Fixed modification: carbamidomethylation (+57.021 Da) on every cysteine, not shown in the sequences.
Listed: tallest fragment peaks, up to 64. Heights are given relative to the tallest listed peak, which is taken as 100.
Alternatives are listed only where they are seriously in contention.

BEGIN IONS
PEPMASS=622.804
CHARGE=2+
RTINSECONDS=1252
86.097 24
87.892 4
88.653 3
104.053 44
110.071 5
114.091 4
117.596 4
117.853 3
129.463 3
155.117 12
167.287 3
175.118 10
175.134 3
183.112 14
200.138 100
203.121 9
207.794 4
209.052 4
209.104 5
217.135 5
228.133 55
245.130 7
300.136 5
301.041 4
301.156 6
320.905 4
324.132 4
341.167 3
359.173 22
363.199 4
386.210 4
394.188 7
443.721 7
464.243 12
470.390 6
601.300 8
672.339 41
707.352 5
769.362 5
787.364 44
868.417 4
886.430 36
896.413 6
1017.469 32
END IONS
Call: NLMVDAHTTSR
Probability correct: 0.99
Modified residues: none | Elemental formula: C50H85N17O18S | Matched intensity: 82% | Backbone bonds with an ion: 8 of 10 | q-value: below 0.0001 | Protein: Pyrophosphate--fructose 6-phosphate 1-phosphotransferase (pfp, A0A0K2GGX4) | Species: Nitrospira moscoviensis | Observed mass: 1243.593 Da
Matched peaks:
mz,ion
175.118,y1
363.199,y3
464.243,y4
601.300,y5
301.156,y5²⁺
672.339,y6
787.364,y7
394.188,y7²⁺
886.430,y8
443.721,y8²⁺
1017.469,y9
228.133,b2
359.173,b3
769.362,y7-H2O
868.417,y8-H2O
341.167,b3-H2O
200.138,a2
209.104,int. AH
217.135,int. LM-CO
245.130,int. LM
86.097,imm L/I
104.053,imm M
110.071,imm H

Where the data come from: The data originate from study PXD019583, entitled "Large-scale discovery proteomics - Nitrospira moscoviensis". Sample organism: Nitrospira moscoviensis. Sample details: run type: fraction series; strain: M-1; genome: NZ_CP011801.1; material: cells; medium: NOB mineral salts medium with nitrite; setting: membrane bioreactor, steady state; extract: soluble protein fraction, high pH reversed-phase fractionated; fraction: high pH fraction 8. Peptides were produced with trypsin as the protease. Instrument = Q Exactive.